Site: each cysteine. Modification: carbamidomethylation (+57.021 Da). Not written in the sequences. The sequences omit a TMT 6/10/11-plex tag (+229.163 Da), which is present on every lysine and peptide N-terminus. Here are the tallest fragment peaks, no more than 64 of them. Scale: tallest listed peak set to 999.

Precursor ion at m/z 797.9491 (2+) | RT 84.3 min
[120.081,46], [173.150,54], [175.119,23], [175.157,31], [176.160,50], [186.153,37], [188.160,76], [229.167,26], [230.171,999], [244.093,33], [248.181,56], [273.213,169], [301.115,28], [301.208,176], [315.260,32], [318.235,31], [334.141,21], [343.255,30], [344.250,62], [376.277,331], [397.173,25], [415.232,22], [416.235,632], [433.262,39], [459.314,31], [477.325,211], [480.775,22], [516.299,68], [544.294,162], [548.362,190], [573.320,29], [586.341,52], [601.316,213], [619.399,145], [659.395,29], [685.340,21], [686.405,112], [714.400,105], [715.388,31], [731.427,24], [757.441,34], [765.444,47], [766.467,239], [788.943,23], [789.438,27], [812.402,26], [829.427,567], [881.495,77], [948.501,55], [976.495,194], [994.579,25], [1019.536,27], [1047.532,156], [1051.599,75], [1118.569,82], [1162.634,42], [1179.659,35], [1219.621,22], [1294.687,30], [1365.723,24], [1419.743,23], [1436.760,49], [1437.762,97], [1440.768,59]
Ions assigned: 120.081 [Imm-F] | 230.171 [tag ion] | 244.093 [internal DQ] | 273.213 [a1+] | 301.115 [internal DQG] | 301.208 [b1+] | 334.141 [internal DFA] | 376.277 [y1+] | 416.235 [b2+] | 459.314 [y2-H2O+] | 477.325 [y2+] | 516.299 [a3+] | 544.294 [b3+] | 548.362 [y3+] | 573.320 [a4+] | 601.316 [b4+] | 619.399 [y4+] | 686.405 [a5+] | 714.400 [b5+] | 766.467 [y5+] | 788.943 [parent-H2O++] | 789.438 [parent-NH3++] | 812.402 [b6-NH3+] | 829.427 [b6+] | 881.495 [y6+] | 948.501 [a7+] | 976.495 [b7+] | 994.579 [y7+] | 1019.536 [a8+] | 1047.532 [b8+] | 1051.599 [y8+] | 1118.569 [b9+] | 1162.634 [y9-NH3+] | 1179.659 [y9+] | 1219.621 [b10+] | 1294.687 [y10+]
Top candidate: ADQGLDFAATK - 99%
Mods: only the fixed ones; Calculated monoisotopic mass: 1593.8768 Da; Precursor mass error: +4.3 ppm; Share of listed intensity explained: 83%; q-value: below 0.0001; From protein: Microtubule-associated protein 2 (Map2, P20357); Observed mass: 1593.884 Da

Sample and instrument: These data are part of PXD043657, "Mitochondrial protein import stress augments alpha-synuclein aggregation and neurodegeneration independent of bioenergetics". The sample comes from Mus musculus. Sample conditions: material: spinal cord, Triton X-100 insoluble fraction; extract: 0.5% Triton X-100 insoluble fraction. Proteolytic enzyme: trypsin. Analysis was carried out on Orbitrap Fusion Lumos.